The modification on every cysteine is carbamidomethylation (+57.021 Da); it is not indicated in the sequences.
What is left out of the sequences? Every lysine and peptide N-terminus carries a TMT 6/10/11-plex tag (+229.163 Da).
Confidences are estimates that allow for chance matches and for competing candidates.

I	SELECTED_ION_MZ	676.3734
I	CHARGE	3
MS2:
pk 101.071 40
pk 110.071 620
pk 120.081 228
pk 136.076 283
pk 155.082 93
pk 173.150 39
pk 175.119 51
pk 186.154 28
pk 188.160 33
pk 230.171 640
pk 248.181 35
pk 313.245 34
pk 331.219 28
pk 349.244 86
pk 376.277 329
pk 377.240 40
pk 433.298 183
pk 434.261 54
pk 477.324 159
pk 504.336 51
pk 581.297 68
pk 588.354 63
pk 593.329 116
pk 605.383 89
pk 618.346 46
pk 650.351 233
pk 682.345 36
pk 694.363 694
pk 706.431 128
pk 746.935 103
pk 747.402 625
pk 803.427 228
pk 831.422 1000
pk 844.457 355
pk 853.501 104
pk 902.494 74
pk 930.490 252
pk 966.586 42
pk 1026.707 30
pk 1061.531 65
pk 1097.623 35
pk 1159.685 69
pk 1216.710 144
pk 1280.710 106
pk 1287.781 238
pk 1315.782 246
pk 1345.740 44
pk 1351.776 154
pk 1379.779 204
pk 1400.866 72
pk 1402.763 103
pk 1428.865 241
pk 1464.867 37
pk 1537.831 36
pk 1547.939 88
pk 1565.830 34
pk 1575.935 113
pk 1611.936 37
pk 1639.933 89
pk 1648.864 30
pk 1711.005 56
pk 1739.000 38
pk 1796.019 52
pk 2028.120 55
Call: TFTDHVMLFTQTK
Confidence in the match: 0.99
Modified residues: only the fixed ones; Calculated monoisotopic mass: 2026.0963 Da; Matched intensity: 50%; Backbone bonds with an ion: 10 of 12; Measured neutral mass: 2026.098 Da
Annotated peaks:
mz,ion
101.071,imm. Q
110.071,imm. H
120.081,imm. F
230.171,whole tag
331.219,b1
376.277,y1
477.324,y2
588.354,y3-NH3
605.383,y3
694.363,b4
706.431,y4
803.427,a5
831.422,b5
853.501,y5
902.494,a6
930.490,b6
966.586,y6
1061.531,b7
1097.623,y7

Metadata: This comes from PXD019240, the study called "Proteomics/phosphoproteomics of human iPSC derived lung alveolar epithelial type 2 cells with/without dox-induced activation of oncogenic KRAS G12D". Derived from Homo sapiens. Sample details: strain: iPSC line with NKX2-1 GFP and SFTPC tdTomato reporters; material: iPSC-derived alveolar epithelial type 2 cells; genotype: doxycycline-inducible KRAS G12D in AAVS1; extract: whole proteome; tmt mix: doxycycline vs vehicle. The proteins underwent trypsin digestion. Which instrument? Q Exactive HF-X. These are deconvoluted peaks, so an ion of higher charge, the precursor included, can appear at its 1+ m/z.